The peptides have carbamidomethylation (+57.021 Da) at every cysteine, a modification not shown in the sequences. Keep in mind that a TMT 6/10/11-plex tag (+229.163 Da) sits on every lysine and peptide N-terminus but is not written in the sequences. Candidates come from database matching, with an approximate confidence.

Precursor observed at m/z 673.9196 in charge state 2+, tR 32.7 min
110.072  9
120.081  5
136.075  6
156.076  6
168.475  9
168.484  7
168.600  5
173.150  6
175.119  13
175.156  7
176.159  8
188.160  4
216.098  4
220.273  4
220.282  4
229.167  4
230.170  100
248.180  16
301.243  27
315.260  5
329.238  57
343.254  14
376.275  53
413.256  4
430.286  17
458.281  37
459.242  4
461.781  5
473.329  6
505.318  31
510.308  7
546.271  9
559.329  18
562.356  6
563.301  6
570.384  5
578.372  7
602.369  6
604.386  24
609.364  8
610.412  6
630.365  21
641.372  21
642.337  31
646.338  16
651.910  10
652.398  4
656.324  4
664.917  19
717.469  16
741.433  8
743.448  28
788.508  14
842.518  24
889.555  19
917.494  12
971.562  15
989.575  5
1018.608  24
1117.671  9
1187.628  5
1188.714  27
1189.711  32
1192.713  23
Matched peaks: y1 = 376.275; y2 = 505.318; y3 = 604.386; y4 = 717.469; y5 = 788.508; y6 = 889.555; b1 = 329.238; b2 = 458.281; b3 = 559.329; b4 = 630.365; b5 = 743.448; b6 = 842.518; b7 = 971.562; a1 = 301.243; a2 = 430.286; a4 = 602.369; prec-H2O 2+ = 664.917; whole tag = 230.170
First choice: VETALVEK
Match confidence: 99%
PTMs: only the fixed ones
Formula: C55[13C]8H109N11[15N]2O18
Precursor mass error: +1.8 ppm
Cleavages seen: 7 of 7
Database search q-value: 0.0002
Protein: Adenylosuccinate synthetase (purA, A0ABX6NJT5)
Location: 163-170
Species: Oceanidesulfovibrio marinus
Measured neutral mass: 1345.825 Da
Order not fixed by the main ion series: none

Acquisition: This sample is of Oceanidesulfovibrio marinus origin. The sample: run type: fraction series; strain: CS1; material: cells. Proteolysis: trypsin. Instrument = Q Exactive Plus; fragmentation = HCD.